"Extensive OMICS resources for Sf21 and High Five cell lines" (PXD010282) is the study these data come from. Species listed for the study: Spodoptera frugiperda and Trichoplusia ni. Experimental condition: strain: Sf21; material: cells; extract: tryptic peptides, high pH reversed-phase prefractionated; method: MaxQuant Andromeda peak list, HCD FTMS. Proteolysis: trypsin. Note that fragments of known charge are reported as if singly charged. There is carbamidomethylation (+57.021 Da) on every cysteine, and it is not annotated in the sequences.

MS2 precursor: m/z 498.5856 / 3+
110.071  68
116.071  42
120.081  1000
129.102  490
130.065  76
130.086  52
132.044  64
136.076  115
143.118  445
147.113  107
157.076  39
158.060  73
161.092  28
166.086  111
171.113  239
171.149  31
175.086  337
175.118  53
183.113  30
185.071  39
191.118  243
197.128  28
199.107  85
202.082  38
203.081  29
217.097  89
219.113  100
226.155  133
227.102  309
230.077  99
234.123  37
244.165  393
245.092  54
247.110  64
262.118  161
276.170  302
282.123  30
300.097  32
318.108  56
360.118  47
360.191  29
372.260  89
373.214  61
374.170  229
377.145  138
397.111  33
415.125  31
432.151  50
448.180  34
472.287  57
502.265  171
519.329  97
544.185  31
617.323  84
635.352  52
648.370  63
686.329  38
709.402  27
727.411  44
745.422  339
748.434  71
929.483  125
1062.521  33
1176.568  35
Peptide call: VAFNDW(ox)PEFKPK
Chance of being right: 0.75
Also possible: other - 0.25
Precursor neutral mass: 1492.735 Da
Fragment ions: y1+ (147.11) | y2+ (244.17) | y3+ (372.26) | y4+ (519.33) | y5+ (648.37) | y6+ (745.42) | y6++ (373.21) | y8+ (1062.52) | y9+ (1176.57) | b2+ (171.11) | y1-H2O+ (129.10) | y1-NH3+ (130.09) | y2-H2O+ (226.16) | y6-H2O+ (727.41) | y7-H2O+ (929.48) | a2+ (143.12) | int(AF-CO) (191.12) | int(PE-CO) (199.11) | int(ND-CO) (202.08) | int(AF) (219.11) | int(PE) (227.10) | int(ND) (230.08) | int(FN-CO) (234.12) | int(FN) (262.12) | int(FK) (276.17) | int(DW(ox)) (318.11) | int(PEF) (374.17) | int(FND) (377.15) | int(NDW(ox)) (432.15) | int(AFND) (448.18) | int(PEFK) (502.27) | imm(F) (120.08)